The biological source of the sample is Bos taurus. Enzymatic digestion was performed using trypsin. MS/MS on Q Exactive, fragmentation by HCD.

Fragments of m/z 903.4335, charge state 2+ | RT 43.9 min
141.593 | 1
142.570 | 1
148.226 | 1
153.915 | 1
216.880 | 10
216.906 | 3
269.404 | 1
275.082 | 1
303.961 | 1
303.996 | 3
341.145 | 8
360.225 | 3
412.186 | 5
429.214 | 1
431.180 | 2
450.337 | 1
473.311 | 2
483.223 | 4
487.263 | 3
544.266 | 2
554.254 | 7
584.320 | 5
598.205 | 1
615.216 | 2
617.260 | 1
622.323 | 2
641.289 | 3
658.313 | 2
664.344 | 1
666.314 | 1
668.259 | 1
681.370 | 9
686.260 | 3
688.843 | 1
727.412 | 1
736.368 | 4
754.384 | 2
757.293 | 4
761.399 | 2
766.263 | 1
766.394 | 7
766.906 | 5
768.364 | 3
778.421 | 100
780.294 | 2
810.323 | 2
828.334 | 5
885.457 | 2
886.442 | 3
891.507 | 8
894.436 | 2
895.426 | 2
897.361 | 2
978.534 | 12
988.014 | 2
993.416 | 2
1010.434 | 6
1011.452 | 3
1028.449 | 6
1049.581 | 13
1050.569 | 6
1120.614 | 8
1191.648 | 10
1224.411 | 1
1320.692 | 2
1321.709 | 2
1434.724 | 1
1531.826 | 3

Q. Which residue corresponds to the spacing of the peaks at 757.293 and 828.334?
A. A difference of 71.041 is observed; it matches alanine (A), residue mass 71.037.

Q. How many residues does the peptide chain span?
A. Residues: 20.

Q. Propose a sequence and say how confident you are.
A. GGC[+57.0215]PGGEAAASLPPPPGGTR
Conf.: high
Runners-up: none close

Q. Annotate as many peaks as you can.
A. 487.263 is y5; 584.320 is y6 +P; 681.370 is y7 +P; 778.421 is y8 +P; 891.507 is y9 +L; 978.534 is y10 +S; 1049.581 is y11 +A; 1120.614 is y12 +A; 1191.648 is y13 +A; 1320.692 is y14 +E; 1434.724 is y16 +GG; 766.394 is y17++ +P; 275.082 is b3 +GGC[+57.0215]; 615.216 is b7; 686.260 is b8 +A; 757.293 is b9 +A; 828.334 is b10 +A; 1028.449 is b12 +SL; 664.344 is y7-NH3; 761.399 is y8-NH3; 810.323 is b10-H2O; 897.361 is b11-H2O; 1010.434 is b12-H2O; 894.436 is parent-H2O++; 341.145 is int. PGGE; 412.186 is int. PGGEA; 483.223 is int. PGGEAA

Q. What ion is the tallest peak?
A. m/z 778.421 is y8: the last 8 residues (PPPPGGTR), charge 1+.

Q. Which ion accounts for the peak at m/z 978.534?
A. The annotation at m/z 978.534 is y10, which stands for the last 10 residues (SLPPPPGGTR), charge 1+.